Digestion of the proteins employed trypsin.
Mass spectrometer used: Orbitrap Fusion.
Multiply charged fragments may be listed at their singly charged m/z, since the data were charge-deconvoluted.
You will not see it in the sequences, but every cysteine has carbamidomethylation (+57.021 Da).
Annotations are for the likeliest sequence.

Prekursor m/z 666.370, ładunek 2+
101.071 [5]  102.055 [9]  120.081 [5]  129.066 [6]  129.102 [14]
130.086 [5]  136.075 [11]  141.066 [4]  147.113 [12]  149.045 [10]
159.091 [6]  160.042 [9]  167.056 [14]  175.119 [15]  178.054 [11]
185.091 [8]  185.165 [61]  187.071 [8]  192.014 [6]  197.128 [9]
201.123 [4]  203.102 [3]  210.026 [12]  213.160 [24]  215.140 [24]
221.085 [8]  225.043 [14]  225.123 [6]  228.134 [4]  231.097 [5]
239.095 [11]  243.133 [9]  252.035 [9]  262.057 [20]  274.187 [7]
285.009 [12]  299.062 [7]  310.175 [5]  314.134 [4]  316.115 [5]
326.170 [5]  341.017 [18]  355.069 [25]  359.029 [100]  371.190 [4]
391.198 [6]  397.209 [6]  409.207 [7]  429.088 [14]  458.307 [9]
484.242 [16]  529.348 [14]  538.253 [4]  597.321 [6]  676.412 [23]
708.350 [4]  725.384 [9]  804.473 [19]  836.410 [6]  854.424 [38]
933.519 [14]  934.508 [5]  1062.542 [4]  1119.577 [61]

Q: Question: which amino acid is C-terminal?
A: R, that is, arginine.

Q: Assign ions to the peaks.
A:
175.119: y1
274.187: y2
458.307: y4
529.348: y5
676.412: y6
804.473: y7
933.519: y8
1062.542: y9
1119.577: y10
213.160: b2
185.165: a2
316.115: int. GEE
101.071: immonium Q
102.055: immonium E
120.081: immonium F

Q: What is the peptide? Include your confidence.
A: VLGEEQFAALVR
ID confidence: 0.99

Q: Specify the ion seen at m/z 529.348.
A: The peak at m/z 529.348 belongs to y5, i.e. the last 5 residues (AALVR), charge 1+.

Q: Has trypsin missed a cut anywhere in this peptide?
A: Missed sites: 0.